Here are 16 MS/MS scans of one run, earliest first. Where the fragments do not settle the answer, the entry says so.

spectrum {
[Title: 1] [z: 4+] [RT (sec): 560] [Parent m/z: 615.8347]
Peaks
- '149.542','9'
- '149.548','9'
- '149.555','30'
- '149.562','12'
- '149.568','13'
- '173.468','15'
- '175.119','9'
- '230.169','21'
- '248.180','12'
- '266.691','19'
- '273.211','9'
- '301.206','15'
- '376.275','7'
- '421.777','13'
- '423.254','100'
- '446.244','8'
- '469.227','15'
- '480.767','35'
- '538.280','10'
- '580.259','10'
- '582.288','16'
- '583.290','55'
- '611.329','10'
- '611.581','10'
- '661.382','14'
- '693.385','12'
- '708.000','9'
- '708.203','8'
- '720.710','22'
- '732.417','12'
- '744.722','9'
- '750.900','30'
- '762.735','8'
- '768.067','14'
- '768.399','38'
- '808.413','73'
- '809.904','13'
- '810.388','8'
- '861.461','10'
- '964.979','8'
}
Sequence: (+229.16)-APSK(+229.16)PESTEN(+0.98)DSPEK(+229.16)R (confidence 80%)
Annotated peaks: y1 at 175.12 | whole tag at 230.17 | y2^2 at 266.69 | a1 at 273.21 | b1 at 301.21 | b4^2 at 421.78 | y5^2 at 423.25 | y6^2 at 480.77 | y7^2 at 538.28 | parent-H2O^4 at 611.33 | parent-NH3^4 at 611.58 | b9^2 at 693.39 | y15^3 at 720.71 | b10^2 at 750.90 | b15^3 at 762.74 | b11^2 at 808.41 | b14^2 at 964.98

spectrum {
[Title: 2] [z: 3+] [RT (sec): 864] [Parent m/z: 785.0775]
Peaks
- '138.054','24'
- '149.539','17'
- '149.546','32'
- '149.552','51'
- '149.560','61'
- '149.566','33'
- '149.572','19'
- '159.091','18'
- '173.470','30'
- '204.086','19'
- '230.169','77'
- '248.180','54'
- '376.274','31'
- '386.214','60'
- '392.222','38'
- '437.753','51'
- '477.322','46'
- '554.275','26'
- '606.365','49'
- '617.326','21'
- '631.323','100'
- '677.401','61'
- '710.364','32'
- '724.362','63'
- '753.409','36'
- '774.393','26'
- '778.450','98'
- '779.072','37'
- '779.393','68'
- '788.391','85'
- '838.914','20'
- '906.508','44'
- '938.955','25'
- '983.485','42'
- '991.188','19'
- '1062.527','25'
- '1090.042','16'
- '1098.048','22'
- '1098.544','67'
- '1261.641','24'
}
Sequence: (+229.16)-DK(+229.16)D(+57.02)SGNEWQTAETK(+229.16) (confidence 35%); or (+229.16)-D(+57.02)K(+229.16)DSGNEWQTAETK(+229.16) (confidence 35%)
The fragments leave the site open.
Annotated peaks (best match): immonium W at 159.09 | whole tag at 230.17 | y1 at 376.27 | b3^2 at 437.75 | y2 at 477.32 | y3 at 606.37 | b7^2 at 631.32 | y4 at 677.40 | b8^2 at 724.36 | y5 at 778.45 | parent-H2O^3 at 779.07 | b9^2 at 788.39 | b10^2 at 838.91 | y6 at 906.51 | b12^2 at 938.96 | b7 at 1261.64

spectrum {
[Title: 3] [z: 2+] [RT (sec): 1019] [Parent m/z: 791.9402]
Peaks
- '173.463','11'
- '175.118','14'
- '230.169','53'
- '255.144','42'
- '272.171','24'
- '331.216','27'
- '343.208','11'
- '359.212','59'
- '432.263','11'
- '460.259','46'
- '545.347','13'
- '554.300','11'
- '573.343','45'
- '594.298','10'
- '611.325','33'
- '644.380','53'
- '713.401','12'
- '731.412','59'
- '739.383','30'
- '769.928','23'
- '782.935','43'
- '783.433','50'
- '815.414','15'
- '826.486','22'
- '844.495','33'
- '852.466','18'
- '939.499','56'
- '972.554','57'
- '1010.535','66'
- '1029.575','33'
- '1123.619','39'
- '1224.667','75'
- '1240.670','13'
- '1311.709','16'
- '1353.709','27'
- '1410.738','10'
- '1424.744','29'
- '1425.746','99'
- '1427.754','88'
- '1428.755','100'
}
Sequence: (+229.16)-ETLASIQGPNAPR (confidence 99%)
Annotated peaks: y1 at 175.12 | whole tag at 230.17 | y2-NH3 at 255.14 | y2 at 272.17 | a1 at 331.22 | y3 at 343.21 | b1 at 359.21 | a2 at 432.26 | b2 at 460.26 | a3 at 545.35 | y5 at 554.30 | b3 at 573.34 | y6-NH3 at 594.30 | y6 at 611.33 | b4 at 644.38 | b5-H2O at 713.40 | b5 at 731.41 | y7 at 739.38 | parent-H2O^2 at 782.94 | parent-NH3^2 at 783.43 | b6-H2O at 826.49 | b6 at 844.50 | y8 at 852.47 | y9 at 939.50 | b7 at 972.55 | y10 at 1010.54 | b8 at 1029.58 | y11 at 1123.62 | y12 at 1224.67 | b10 at 1240.67 | b11 at 1311.71

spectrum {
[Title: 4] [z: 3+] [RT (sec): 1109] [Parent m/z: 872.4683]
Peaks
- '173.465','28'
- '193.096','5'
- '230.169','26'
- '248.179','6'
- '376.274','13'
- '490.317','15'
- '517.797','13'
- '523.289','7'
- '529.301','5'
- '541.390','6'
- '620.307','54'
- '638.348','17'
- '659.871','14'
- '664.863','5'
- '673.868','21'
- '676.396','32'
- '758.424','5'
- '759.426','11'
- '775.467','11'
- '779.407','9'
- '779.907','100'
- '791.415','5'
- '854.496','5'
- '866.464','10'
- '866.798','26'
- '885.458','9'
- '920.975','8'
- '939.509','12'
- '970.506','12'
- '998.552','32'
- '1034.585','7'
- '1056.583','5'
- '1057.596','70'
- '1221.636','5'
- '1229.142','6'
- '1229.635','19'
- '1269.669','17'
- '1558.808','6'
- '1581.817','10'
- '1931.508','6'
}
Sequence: (+229.16)-SSTN(+0.98)GK(+229.16)PGSAPDPNAVWNK(+229.16) (confidence 98%)
Annotated peaks: whole tag at 230.17 | y1 at 376.27 | y2 at 490.32 | b6^2 at 517.80 | y7^2 at 529.30 | b4 at 620.31 | b9^2 at 638.35 | b10-H2O^2 at 664.86 | b10^2 at 673.87 | y3 at 676.40 | y4 at 775.47 | b12^2 at 779.91 | y13^2 at 791.42 | parent-H2O^3 at 866.46 | parent-NH3^3 at 866.80 | b14^2 at 885.46 | b15^2 at 920.98 | b16^2 at 970.51 | y15^2 at 998.55 | b6 at 1034.59 | y7 at 1057.60 | y9 at 1269.67 | b12 at 1558.81 | y13 at 1581.82

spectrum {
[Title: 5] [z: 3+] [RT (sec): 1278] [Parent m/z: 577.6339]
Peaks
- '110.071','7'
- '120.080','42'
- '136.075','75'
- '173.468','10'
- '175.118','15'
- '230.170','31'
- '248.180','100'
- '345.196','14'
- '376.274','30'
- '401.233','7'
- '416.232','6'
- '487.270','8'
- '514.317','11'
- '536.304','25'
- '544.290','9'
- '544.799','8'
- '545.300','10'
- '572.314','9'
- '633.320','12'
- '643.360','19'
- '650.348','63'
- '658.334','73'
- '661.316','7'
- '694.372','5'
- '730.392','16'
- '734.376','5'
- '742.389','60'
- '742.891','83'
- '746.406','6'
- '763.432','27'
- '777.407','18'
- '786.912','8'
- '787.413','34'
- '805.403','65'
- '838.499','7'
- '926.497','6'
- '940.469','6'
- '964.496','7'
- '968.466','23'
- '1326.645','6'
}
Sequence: (+229.16)-N(+0.98)AAGNFYINC(+57.02)K(+229.16) (confidence 99%)
Annotated peaks: immonium F at 120.08 | immonium Y at 136.08 | whole tag at 230.17 | b1 at 345.20 | y1 at 376.27 | b2 at 416.23 | b3 at 487.27 | y2 at 536.30 | b4 at 544.29 | y3-NH3 at 633.32 | y3 at 650.35 | b5 at 658.33 | y4-NH3 at 746.41 | y4 at 763.43 | a6 at 777.41 | b6 at 805.40 | y5 at 926.50 | a7 at 940.47 | b7 at 968.47

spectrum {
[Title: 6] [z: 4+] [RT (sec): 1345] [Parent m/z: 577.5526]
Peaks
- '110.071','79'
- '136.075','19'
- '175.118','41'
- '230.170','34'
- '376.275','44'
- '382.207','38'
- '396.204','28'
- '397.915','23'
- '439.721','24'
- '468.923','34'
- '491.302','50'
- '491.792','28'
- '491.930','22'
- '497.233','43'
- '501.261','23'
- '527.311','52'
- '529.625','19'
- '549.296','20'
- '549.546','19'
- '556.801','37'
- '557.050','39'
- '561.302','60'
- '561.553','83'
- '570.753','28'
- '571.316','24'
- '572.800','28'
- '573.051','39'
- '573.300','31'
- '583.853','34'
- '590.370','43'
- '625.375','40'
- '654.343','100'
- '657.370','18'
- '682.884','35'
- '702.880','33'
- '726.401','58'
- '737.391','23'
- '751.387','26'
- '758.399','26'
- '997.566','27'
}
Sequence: (+229.16)-YFGGHSDM(+15.99)LAGVLAVRPDR at M+1 (confidence 90%)
Annotated peaks: immonium H at 110.07 | immonium Y at 136.08 | y1 at 175.12 | whole tag at 230.17 | b5^2 at 396.20 | b6^2 at 439.72 | y9^2 at 491.79 | b7^2 at 497.23 | y10^2 at 527.31 | parent-CH4SO^4 at 561.30 | parent-CH4SO^4 13C at 561.55 | b8^2 at 570.75 | parent-H2O^4 at 572.80 | parent-NH3^4 at 573.05 | parent-NH3^4 13C at 573.30 | y11^2 at 583.85 | y12-CH4SO^2 at 625.38 | b4 at 654.34 | y12^2 at 657.37 | y14-CH4SO^2 at 726.40 | y14^2 at 758.40

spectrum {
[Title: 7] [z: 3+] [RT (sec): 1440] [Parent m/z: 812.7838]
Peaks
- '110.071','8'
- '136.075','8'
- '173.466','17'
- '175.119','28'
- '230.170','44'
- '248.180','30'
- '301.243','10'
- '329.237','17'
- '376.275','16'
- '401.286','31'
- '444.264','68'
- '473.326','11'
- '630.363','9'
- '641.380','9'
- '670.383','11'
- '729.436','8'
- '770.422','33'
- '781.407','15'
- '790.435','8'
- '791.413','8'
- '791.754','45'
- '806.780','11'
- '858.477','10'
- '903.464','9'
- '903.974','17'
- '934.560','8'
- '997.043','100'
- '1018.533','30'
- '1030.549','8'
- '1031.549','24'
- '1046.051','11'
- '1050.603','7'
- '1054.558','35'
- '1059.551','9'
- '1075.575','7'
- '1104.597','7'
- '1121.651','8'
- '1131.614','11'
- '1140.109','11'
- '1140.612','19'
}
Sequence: (+229.16)-VN(+0.98)SVVENSPAAAAGLRPGDLIR (confidence 90%)
Annotated peaks: y1 at 175.12 | whole tag at 230.17 | a1 at 301.24 | b1 at 329.24 | y3 at 401.29 | b2 at 444.26 | b4 at 630.36 | y6 at 670.38 | b5 at 729.44 | parent-H2O^3 at 806.78 | b6 at 858.48 | y20^2 at 997.04 | b19^2 at 1018.53 | a8 at 1031.55 | y21-NH3^2 at 1046.05 | y10-NH3 at 1050.60 | y21^2 at 1054.56 | b8 at 1059.55 | b21^2 at 1131.61

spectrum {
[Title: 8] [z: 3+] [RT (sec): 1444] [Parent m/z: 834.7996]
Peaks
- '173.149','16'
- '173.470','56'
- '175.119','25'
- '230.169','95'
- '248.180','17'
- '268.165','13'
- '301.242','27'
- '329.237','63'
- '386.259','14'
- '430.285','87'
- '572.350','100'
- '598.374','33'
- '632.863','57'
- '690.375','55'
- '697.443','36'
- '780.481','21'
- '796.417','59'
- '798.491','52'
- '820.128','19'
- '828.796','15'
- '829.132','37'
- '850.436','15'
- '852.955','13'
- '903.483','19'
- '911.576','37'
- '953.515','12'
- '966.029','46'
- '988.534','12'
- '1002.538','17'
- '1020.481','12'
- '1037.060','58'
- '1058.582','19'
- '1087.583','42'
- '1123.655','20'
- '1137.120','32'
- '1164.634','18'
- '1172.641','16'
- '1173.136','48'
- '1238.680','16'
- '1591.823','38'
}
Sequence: (+229.16)-VTPAVTIPDDK(+229.16)YD(+57.02)ALVNR (confidence 70%)
Annotated peaks: y1 at 175.12 | whole tag at 230.17 | int PAV at 268.17 | a1 at 301.24 | b1 at 329.24 | b2 at 430.29 | y5 at 572.35 | b4 at 598.37 | y8^2 at 632.86 | y9^2 at 690.38 | b5 at 697.44 | b6-H2O at 780.48 | y11^2 at 796.42 | b6 at 798.49 | parent-H2O^3 at 828.80 | parent-NH3^3 at 829.13 | y12^2 at 852.96 | y13^2 at 903.48 | b7 at 911.58 | b13^2 at 966.03 | y15^2 at 988.53 | int PDDK(+229.16)YD(+57.02) at 1020.48 | y16^2 at 1037.06 | y17^2 at 1087.58 | b9 at 1123.66 | b17^2 at 1164.63 | b10 at 1238.68 | y11 at 1591.82

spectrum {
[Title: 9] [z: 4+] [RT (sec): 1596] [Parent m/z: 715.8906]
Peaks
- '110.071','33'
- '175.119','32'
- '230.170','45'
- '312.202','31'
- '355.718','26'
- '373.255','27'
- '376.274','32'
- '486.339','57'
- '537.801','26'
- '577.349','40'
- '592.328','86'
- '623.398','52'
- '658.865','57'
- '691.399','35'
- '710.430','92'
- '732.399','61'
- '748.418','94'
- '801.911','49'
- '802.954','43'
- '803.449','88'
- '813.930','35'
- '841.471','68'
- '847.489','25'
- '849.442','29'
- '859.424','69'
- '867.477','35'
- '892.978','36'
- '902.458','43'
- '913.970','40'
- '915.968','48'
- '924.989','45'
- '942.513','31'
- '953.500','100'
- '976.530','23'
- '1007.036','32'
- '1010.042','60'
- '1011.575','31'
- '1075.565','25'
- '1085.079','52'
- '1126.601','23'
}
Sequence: (+229.16)-FNTVGVEVK(+229.16)GDEN(+0.98)GLMSHLVVR at M+1 (confidence 90%)
Annotated peaks: immonium H at 110.07 | y1 at 175.12 | whole tag at 230.17 | y5^2 at 312.20 | y6^2 at 355.72 | y3 at 373.26 | y4 at 486.34 | b3 at 592.33 | y5 at 623.40 | b4 at 691.40 | y6 at 710.43 | b5 at 748.42 | b11^2 at 802.95 | b11^2 13C at 803.45 | y7 at 841.47 | b6 at 847.49 | b12^2 at 867.48 | y14^2 at 892.98 | b13^2 at 924.99 | y15^2 at 942.51 | b14^2 at 953.50 | b7 at 976.53 | y16^2 at 1007.04 | b15^2 at 1010.04 | y9 at 1011.58 | b16^2 at 1075.57 | y18^2 at 1085.08 | y10 at 1126.60

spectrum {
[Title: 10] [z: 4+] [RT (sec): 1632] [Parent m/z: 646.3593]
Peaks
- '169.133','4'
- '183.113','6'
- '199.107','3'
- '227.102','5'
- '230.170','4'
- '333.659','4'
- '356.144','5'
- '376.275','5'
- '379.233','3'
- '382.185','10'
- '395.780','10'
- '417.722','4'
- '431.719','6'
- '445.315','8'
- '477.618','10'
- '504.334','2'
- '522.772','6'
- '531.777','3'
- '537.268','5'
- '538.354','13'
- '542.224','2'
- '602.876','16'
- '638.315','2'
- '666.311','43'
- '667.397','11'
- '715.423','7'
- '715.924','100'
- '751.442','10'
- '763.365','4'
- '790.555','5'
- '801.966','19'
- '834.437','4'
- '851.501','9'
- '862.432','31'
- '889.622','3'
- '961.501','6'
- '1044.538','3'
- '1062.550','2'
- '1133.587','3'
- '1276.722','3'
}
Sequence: (+229.16)-QWESLNNEFK(+229.16)ETIQK(+229.16) at M+1 (confidence 35%)
Annotated peaks: whole tag at 230.17 | y1 at 376.28 | y2 at 504.33 | y6^2 at 602.88

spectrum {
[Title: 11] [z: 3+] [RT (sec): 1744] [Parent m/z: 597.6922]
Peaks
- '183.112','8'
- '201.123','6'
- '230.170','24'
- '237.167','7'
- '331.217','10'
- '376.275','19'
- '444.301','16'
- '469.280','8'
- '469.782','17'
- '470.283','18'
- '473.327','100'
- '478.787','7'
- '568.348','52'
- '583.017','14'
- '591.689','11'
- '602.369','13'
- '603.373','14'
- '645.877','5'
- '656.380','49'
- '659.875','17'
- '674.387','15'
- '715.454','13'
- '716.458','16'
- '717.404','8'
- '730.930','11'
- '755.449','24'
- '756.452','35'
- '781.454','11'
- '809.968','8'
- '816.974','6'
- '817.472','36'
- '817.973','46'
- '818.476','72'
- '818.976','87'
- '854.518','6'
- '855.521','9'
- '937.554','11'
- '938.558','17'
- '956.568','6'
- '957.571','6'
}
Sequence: unknown

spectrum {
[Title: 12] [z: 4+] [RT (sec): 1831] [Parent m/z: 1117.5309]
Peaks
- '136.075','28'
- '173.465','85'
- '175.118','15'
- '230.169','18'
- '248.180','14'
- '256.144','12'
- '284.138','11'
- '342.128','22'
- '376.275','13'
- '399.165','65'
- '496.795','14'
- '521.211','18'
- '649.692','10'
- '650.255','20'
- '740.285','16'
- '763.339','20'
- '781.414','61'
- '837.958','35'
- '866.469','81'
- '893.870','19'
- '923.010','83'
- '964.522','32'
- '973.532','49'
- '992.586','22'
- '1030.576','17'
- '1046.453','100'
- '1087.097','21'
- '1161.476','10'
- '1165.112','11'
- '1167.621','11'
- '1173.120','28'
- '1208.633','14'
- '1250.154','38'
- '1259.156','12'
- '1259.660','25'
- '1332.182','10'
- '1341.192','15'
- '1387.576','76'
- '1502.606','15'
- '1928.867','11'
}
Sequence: (+229.16)-EEFK(+229.16)PTQGGEIGITLNGDATYPWDPEDPADIEAC(+57.02)DR at M+2 (confidence 80%); or (+229.16)-EEFK(+229.16)PTQGGEIGITLN(+0.98)GDATYPWDPEDPADIEAC(+57.02)DR at M+1 (confidence 20%)
A deamidated peptide is hard to tell from a heavier isotope of the unmodified one.
Annotated peaks (best match): immonium Y at 136.08 | y1 at 175.12 | whole tag at 230.17 | int PW-CO at 256.14 | int PW at 284.14 | int DPE at 342.13 | int PWD at 399.17 | b4^2 at 496.80 | y4 at 521.21 | y5 at 650.26 | int PWDPED at 740.29 | y6 at 763.34 | b10^2 at 781.41 | b11^2 at 837.96 | b12^2 at 866.47 | b13^2 at 923.01 | b14-H2O^2 at 964.52 | b14^2 at 973.53 | b4 at 992.59 | y9 at 1046.45 | b16^2 at 1087.10 | y10 at 1161.48 | b18^2 at 1173.12 | b19^2 at 1208.63 | b20-H2O^2 at 1250.15 | b20^2 at 1259.16 | b20^2 13C at 1259.66 | b21-NH3^2 at 1332.18 | y12 at 1387.58 | y13 at 1502.61

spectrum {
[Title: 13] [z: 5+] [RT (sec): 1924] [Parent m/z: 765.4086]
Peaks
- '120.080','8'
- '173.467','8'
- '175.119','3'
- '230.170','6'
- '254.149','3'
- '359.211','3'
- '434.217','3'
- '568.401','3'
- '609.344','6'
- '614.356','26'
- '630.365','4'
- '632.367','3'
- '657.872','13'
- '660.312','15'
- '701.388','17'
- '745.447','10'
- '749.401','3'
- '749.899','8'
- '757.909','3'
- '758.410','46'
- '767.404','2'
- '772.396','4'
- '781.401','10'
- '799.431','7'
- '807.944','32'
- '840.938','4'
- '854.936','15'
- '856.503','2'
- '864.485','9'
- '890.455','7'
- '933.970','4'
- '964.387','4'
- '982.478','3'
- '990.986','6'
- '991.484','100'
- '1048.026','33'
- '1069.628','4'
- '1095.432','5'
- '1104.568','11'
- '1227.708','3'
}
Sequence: (+229.16)-ELGTFGNLRPC(+57.02)SFASDLLVNSSPLK(+229.16)PEVC(+57.02)R at M+1 (confidence 99%)
Annotated peaks: immonium F at 120.08 | y1 at 175.12 | whole tag at 230.17 | b1 at 359.21 | y3 at 434.22 | int PLK(+229.16) at 568.40 | b9^2 at 609.34 | y8^2 at 614.36 | b4 at 630.37 | b10^2 at 657.87 | y5 at 660.31 | y10^2 at 701.39 | y11-H2O^2 at 749.40 | y11-NH3^2 at 749.90 | y11^2 at 758.41 | b12-H2O^2 at 772.40 | b12^2 at 781.40 | y12-NH3^2 at 799.43 | y12^2 at 807.94 | b13^2 at 854.94 | y13^2 at 864.49 | b14^2 at 890.46 | b15^2 at 933.97 | b16-H2O^2 at 982.48 | b16^2 at 991.48 | b17^2 at 1048.03 | b18^2 at 1104.57 | y8 at 1227.71

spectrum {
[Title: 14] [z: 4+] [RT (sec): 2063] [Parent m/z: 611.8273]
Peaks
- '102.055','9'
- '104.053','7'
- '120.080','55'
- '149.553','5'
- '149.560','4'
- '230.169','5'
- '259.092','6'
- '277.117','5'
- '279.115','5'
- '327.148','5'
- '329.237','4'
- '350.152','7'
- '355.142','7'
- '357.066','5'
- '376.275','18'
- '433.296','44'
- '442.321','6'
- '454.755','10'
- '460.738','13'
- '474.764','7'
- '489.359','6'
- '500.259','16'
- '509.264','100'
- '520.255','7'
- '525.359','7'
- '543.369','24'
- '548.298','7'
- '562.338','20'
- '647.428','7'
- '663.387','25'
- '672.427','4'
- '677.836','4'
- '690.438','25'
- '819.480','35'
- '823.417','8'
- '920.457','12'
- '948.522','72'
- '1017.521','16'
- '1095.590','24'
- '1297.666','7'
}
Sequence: (+229.16)-VLTFEEFM(+15.99)AIPPC(+57.02)TEGK(+229.16) at M+1 (confidence 90%)
Annotated peaks: immonium E at 102.06 | immonium M at 104.05 | immonium F at 120.08 | whole tag at 230.17 | int EE at 259.09 | int FE at 277.12 | b1 at 329.24 | int PPC(+57.02) at 355.14 | y1 at 376.28 | y2 at 433.30 | b2 at 442.32 | y6^2 at 460.74 | y7-H2O^2 at 500.26 | y7^2 at 509.26 | b3-H2O at 525.36 | b3 at 543.37 | y3 at 562.34 | y4 at 663.39 | b4-H2O at 672.43 | b4 at 690.44 | b5 at 819.48 | y5 at 823.42 | b6 at 948.52 | y7 at 1017.52 | b7 at 1095.59

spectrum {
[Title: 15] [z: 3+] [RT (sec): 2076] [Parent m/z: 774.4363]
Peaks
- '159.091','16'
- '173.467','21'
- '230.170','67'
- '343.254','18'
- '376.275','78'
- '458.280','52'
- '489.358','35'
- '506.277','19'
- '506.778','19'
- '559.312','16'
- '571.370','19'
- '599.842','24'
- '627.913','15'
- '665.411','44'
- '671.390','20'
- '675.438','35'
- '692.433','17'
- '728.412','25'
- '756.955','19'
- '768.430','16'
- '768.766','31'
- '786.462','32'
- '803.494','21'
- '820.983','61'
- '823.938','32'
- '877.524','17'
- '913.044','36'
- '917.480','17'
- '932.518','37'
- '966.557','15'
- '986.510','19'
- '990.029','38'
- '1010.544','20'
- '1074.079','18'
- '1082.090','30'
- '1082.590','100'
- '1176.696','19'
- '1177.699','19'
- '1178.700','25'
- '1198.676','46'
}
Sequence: unknown

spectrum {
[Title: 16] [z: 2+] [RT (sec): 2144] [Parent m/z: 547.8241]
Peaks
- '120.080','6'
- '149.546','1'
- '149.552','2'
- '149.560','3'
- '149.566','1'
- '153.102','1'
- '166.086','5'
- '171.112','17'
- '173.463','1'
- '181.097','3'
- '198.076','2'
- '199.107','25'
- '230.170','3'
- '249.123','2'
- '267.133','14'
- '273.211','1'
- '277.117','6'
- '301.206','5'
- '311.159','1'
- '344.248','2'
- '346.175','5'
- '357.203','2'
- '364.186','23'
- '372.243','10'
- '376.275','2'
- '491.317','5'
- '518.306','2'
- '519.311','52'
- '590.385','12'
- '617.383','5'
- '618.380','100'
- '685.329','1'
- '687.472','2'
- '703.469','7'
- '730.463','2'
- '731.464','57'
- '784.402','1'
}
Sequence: (+229.16)-AAFVLPTF (confidence 99%)
Annotated peaks: immonium F at 120.08 | y1 at 166.09 | int PT-CO at 171.11 | int PT-H2O at 181.10 | int PT at 199.11 | whole tag at 230.17 | y2-H2O at 249.12 | y2 at 267.13 | a1 at 273.21 | b1 at 301.21 | a2 at 344.25 | y3-H2O at 346.18 | y3 at 364.19 | b2 at 372.24 | a3 at 491.32 | b3 at 519.31 | a4 at 590.39 | b4 at 618.38 | a5 at 703.47 | b5 at 731.46

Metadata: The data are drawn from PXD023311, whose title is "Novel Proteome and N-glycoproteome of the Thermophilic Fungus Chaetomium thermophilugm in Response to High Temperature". The material is from Thermochaetoides thermophila. Conditions of this sample: strain: CGMCC 3.17990; material: mycelium; medium: CCM medium; time: 3 days growth; temperature: 30, 50 and 55 °C mixed in one TMT set; fraction: 6. The digesting enzyme was trypsin. The instrument in this experiment was Q Exactive Plus; ions were fragmented by HCD.